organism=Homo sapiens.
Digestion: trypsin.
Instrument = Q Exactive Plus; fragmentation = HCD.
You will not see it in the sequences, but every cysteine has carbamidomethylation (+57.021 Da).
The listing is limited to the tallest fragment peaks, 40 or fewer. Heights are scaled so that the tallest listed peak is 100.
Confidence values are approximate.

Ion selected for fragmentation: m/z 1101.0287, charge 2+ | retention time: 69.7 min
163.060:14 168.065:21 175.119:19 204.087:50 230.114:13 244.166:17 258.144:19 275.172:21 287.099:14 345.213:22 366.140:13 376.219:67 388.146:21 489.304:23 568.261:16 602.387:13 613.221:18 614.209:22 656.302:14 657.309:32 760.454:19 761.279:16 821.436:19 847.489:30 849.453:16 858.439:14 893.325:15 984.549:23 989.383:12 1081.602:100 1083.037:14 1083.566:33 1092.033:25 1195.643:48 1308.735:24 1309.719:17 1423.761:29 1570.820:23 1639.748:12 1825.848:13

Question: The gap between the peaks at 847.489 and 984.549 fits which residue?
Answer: That is a gap of 137.060, so it matches histidine (H) (residue mass 137.059).

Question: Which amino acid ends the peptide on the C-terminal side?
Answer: Lysine [K].

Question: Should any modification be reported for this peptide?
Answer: None.

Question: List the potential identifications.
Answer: {"DGNTGDAFDINPHSGTIITQK": "very strong"}

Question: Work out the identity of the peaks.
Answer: int. TQ at 230.114, y2-NH3 at 258.144, y2 at 275.172, b3 at 287.099, y3 at 376.219, b4 at 388.146, y4 at 489.304, y5 at 602.387, b7-H2O at 613.221, b7-NH3 at 614.209, y7 at 760.454, b8-NH3 at 761.279, y15++ at 821.436, y8 at 847.489, b9 at 893.325, y9 at 984.549, b10-NH3 at 989.383, y10 at 1081.602, y11 at 1195.643, y12 at 1308.735, y13 at 1423.761, y14 at 1570.820, b18 at 1825.848

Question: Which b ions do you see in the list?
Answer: b3, b4, b9 and b18.

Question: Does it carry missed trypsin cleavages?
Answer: None present.

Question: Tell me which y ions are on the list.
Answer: y2, y3, y4, y5, y7, y8, y9, y10, y11, y12, y13, y14 and y15.

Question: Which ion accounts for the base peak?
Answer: m/z 1081.602 is labelled y10, which refers to the last 10 residues (PHSGTIITQK), charge 1+.